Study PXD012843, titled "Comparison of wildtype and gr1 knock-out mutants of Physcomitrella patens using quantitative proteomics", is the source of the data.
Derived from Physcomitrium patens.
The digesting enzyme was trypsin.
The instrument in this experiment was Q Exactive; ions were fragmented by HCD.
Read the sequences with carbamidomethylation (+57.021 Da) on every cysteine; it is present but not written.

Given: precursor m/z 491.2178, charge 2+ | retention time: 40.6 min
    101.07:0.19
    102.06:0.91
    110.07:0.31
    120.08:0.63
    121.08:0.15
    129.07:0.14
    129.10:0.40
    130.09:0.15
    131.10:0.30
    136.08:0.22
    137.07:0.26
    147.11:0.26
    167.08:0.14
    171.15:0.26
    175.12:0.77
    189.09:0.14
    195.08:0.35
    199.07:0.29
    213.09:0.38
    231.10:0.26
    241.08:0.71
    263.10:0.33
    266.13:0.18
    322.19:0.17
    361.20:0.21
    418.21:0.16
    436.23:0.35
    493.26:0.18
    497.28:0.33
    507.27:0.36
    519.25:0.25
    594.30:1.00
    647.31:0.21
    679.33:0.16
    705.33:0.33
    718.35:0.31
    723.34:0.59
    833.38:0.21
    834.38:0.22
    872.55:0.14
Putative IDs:
1. EEESANFR (0.99)
Modifications: none
Chemical formula: C40H60N12O17
Theoretical neutral mass: 980.4199 Da
Precursor error: +1.1 ppm
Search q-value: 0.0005
Protein's organism: Physcomitrium patens
Measured neutral mass: 980.421 Da
Order not shown by the fragments: none
Peak identities:
    101.07:0.19 <?>
    102.06:0.91 <a1>
    110.07:0.31 <?>
    120.08:0.63 <F immonium>
    121.08:0.15 <?>
    129.07:0.14 <?>
    129.10:0.40 <?>
    130.09:0.15 <?>
    131.10:0.30 <?>
    136.08:0.22 <?>
    137.07:0.26 <?>
    147.11:0.26 <?>
    167.08:0.14 <?>
    171.15:0.26 <?>
    175.12:0.77 <y1>
    189.09:0.14 <?>
    195.08:0.35 <?>
    199.07:0.29 <?>
    213.09:0.38 <?>
    231.10:0.26 <a2>
    241.08:0.71 <b2-H2O>
    263.10:0.33 <?>
    266.13:0.18 <?>
    322.19:0.17 <y2>
    361.20:0.21 <?>
    418.21:0.16 <?>
    436.23:0.35 <y3>
    493.26:0.18 <?>
    497.28:0.33 <?>
    507.27:0.36 <y4>
    519.25:0.25 <?>
    594.30:1.00 <y5>
    647.31:0.21 <?>
    679.33:0.16 <?>
    705.33:0.33 <y6-H2O>
    718.35:0.31 <?>
    723.34:0.59 <y6>
    833.38:0.21 <?>
    834.38:0.22 <y7-H2O>
    872.55:0.14 <?>